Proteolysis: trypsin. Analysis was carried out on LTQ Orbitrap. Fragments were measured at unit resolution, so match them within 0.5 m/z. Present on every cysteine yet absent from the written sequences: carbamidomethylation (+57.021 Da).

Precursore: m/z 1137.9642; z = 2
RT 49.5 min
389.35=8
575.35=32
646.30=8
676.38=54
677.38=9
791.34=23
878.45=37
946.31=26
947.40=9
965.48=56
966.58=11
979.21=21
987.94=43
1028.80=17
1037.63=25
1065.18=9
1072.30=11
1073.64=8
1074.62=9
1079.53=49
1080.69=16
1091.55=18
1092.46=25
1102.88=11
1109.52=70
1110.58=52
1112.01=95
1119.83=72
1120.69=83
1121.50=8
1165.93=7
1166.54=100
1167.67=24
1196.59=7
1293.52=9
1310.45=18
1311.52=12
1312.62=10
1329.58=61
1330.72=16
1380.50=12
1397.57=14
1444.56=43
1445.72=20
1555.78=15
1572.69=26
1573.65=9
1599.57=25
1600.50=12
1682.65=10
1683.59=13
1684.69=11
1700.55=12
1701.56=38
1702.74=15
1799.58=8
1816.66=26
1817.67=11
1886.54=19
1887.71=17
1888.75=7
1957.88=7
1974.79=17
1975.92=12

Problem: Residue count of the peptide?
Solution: Peptide length = 21 residues.

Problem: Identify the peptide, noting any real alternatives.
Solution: NSVSADEQDYSNSSDTGENQK
Certainty: 0.99
Lower-ranked matches: none found

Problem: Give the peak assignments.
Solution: 389.35 y3, 575.35 y5, 676.38 y6, 677.38 y6 13C, 791.34 y7, 878.45 y8, 946.31 b9, 947.40 b9 13C, 965.48 y9, 966.58 y9 13C, 987.94 y18++, 1037.63 y19++, 1079.53 y10, 1080.69 y10 13C, 1091.55 b10-H2O, 1092.46 b10-NH3, 1109.52 b10, 1110.58 b10 13C, 1166.54 y11, 1167.67 y11 13C, 1196.59 b11, 1293.52 b12-NH3, 1310.45 b12, 1311.52 b12 13C, 1329.58 y12, 1330.72 y12 13C, 1380.50 b13-NH3, 1397.57 b13, 1444.56 y13, 1445.72 y13 13C, 1572.69 y14, 1573.65 y14 13C, 1599.57 b15, 1600.50 b15 13C, 1682.65 b16-H2O, 1700.55 b16, 1701.56 y15, 1702.74 y15 13C, 1816.66 y16, 1817.67 y16 13C, 1957.88 y18-NH3, 1974.79 y18, 1975.92 y18 13C